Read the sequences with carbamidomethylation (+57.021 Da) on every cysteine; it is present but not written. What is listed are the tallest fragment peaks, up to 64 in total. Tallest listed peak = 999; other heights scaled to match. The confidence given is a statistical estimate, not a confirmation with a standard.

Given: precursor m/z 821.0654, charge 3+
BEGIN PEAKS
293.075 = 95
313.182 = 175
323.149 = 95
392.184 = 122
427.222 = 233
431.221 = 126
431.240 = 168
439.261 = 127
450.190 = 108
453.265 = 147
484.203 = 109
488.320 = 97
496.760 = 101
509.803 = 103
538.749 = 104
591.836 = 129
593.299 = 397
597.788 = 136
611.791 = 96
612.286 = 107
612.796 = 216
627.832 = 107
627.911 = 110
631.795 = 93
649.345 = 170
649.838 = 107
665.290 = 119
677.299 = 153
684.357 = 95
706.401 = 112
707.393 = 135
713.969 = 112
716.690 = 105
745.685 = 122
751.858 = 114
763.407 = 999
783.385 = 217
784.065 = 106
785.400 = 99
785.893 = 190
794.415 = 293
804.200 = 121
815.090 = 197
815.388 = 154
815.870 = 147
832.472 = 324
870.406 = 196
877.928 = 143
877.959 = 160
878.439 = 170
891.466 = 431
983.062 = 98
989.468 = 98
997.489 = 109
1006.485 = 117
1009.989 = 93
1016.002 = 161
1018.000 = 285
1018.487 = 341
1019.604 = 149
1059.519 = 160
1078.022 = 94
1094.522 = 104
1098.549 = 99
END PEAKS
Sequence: NPSKPHFNHYMFEAICLSIR
Posterior probability: 0.90
Calculated mass: 2460.1831 Da; Mass error: -3.5 ppm; Share of listed intensity explained: 14%; Cleavages seen: 6 of 19; Protein's organism: Homo sapiens; Neutral mass: 2460.174 Da; Stretches of unproven order: N1-K4, P5-H9, F12-E13, A14-C16, L17-R20
Peak assignments: 488.32 [y4]; 832.47 [y7]; 1018.00 [y16²⁺]; 427.22 [b4]; 1059.52 [b9]; 611.79 [b10²⁺]; 677.30 [b11²⁺]; 815.39 [precursor-NH3³⁺]

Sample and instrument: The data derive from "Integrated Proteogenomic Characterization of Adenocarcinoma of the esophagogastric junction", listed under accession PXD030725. Species: Homo sapiens. Recorded for this sample: material: esophagogastric junction tissue. Protease for the digest: trypsin. Instrument | autoflex.